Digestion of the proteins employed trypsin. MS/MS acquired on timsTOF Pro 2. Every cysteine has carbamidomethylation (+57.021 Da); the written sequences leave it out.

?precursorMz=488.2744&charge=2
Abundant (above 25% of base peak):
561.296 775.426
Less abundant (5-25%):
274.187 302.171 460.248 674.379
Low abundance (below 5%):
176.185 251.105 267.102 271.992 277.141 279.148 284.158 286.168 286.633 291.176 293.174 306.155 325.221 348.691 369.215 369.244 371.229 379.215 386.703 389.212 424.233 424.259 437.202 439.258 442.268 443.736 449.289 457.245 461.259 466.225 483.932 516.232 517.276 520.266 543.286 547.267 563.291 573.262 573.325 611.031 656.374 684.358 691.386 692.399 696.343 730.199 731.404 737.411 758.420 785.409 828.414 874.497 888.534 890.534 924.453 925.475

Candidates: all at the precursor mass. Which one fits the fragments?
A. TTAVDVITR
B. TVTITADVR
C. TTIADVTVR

B fits best. b and y ions that find a matching peak: 2 for A, 8 for B and 2 for C.

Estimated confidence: 0.99
Explained peaks: 274.187 is y2; 284.158 is b3-18; 302.171 is b3; 379.215 is y7-18^2; 389.212 is y3; 460.248 is y4; 543.286 is y5-18; 561.296 is y5; 656.374 is y6-18; 674.379 is y6; 684.358 is b7-18; 775.426 is y7; 874.497 is y8